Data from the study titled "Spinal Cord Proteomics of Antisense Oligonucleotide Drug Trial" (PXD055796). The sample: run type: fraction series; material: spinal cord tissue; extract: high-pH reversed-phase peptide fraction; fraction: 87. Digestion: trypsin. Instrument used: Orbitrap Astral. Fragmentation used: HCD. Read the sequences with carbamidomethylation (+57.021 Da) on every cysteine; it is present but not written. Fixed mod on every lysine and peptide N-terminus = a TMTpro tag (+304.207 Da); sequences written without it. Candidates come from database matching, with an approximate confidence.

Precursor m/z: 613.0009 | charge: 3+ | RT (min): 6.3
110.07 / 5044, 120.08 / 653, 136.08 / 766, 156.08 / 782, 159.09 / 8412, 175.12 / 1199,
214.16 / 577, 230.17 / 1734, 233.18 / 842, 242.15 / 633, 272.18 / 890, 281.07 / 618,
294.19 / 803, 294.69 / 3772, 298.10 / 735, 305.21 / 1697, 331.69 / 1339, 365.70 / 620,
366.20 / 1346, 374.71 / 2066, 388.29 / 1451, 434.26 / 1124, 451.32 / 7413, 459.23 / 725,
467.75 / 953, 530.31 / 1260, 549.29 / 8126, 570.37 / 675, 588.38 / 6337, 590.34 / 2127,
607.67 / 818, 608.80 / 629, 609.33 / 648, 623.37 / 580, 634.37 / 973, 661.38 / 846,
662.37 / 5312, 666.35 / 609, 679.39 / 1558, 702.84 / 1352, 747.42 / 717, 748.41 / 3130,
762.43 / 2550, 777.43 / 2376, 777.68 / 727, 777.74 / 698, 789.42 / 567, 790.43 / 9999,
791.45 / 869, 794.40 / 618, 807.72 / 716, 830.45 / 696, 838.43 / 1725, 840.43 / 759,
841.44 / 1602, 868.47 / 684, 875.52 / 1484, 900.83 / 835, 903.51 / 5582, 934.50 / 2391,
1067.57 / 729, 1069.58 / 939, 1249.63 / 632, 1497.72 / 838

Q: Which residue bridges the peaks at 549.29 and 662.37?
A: Gap 113.08: leucine or isoleucine (L/I), residue mass 113.08.

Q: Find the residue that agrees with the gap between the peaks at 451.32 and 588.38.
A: The residue matching the gap of 137.06 is histidine (H), residue mass 137.06.

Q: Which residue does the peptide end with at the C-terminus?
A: K (lysine).

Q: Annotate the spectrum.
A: y1 +K = 451.32; y2 +H = 588.38; y2^2+ = 294.69; y3 +C = 748.41; y3^2+ = 374.71; y4 +W = 934.50; y4^2+ = 467.75; b1 +E = 434.26; b2 +D = 549.29; b3 +L = 662.37; b4 +Q = 790.43; b5 +L = 903.51; y2-18 = 570.37; y3-17^2+ = 366.20; y4-17^2+ = 459.23; a3 = 634.37; a4 = 762.43; a5 = 875.52; int(LQ-28) = 214.16; int(LQ) = 242.15; int(CH) = 298.10; immonium H = 110.07; immonium W = 159.09; intact tag = 305.21

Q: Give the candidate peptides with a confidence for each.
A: EDLQLWCHK 99%

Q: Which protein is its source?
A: Lysocardiolipin acyltransferase 1 (LCLAT1, Q6UWP7), residues 298 to 306.